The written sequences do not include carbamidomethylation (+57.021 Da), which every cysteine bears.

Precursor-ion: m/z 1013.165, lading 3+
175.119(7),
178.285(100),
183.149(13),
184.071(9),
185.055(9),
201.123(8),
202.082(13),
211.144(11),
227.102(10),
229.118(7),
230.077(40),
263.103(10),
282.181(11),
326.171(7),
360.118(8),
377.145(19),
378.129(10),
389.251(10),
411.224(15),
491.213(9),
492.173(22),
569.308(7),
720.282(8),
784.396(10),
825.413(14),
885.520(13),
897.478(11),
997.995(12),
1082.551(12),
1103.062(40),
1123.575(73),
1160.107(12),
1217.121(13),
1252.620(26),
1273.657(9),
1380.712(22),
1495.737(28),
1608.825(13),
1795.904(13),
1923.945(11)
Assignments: 175.119 y1 +R | 389.251 y3 +TL | 784.396 y6 +HEE | 897.478 y7 +L | 1123.575 y9 +PE | 1252.620 y10 +E | 1380.712 y11 +K | 1495.737 y12 +D | 1608.825 y13 +L | 1923.945 y15 +EW | 997.995 y16^2 +A | 1103.062 y18^2 +PI | 1217.121 y20^2 +DL | 1273.657 y21^2 +L | 230.077 b2 +ND | 377.145 b3 +F | 492.173 b4 +D | 720.282 b6 +LD | 360.118 b3-NH3 | 202.082 a2 | 183.149 int LP-CO | 201.123 int DL-CO | 211.144 int LP | 227.102 int EP | 229.118 int DL | 263.103 int DF | 282.181 int PIA | 326.171 int DLP | 378.129 int DFD | 411.224 int PIAE | 491.213 int DFDL
Sequence: NDFDLDLPIAEWLDKEPELHEETLR
Est. probability: 99%
PTMs: none; Intensity explained: 73%; Cleavages seen: 17 of 24; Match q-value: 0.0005; Protein's organism: Escherichia coli; Neutral mass: 3036.473 Da

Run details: The sample was taken from Escherichia coli. Sample conditions: run type: fraction series; strain: K12; material: affinity pull-down eluate from cell lysate; genotype: SPA-tagged yacL; treatment: anti-FLAG pull-down, bait YacL; extract: sulfo-SDA crosslinked tryptic peptides, peptide size exclusion fraction; fraction: SEC fraction 06. Proteins were proteolysed with trypsin. The instrument in this experiment was Orbitrap Fusion Lumos.